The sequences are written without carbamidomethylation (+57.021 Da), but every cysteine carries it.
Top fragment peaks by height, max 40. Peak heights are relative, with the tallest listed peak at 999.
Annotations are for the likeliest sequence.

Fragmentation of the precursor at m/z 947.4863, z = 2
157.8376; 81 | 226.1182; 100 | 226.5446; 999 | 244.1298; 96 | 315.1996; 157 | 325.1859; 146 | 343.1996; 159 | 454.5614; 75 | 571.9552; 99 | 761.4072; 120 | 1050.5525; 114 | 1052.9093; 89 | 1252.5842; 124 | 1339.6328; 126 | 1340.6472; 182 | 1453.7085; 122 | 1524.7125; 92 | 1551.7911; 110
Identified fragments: 761.41 -> y7, 1050.55 -> y10 +STT, 1252.58 -> y12 +N(deam)S, 1339.63 -> y13 +S, 1551.79 -> y15 +VL, 244.13 -> b3 +VGS, 343.20 -> b4 +V, 226.12 -> b3-18, 325.19 -> b4-18, 1340.65 -> y13 M+1
Putative peptide: VGSVVLSN(deam)SSTTPTEVSTK (confidence 0.85)
PTMs: deamidation on N8
Chemical formula: C79H136N20O33
Theoretical neutral mass: 1892.9579 Da
Error: +0.1 ppm
Intensity explained: 43%
Bonds covered: 6 of 18
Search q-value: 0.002
From protein: Uncharacterized protein (JM64_05455, A0A172T3G0)
Location: 100-118

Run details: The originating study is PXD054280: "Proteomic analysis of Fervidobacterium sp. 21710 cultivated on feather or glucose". Sample details: organism: Fervidobacterium sp; strain: DSM 21710; genome: CP126500. The proteins underwent trypsin digestion. Run on Orbitrap Exploris 480.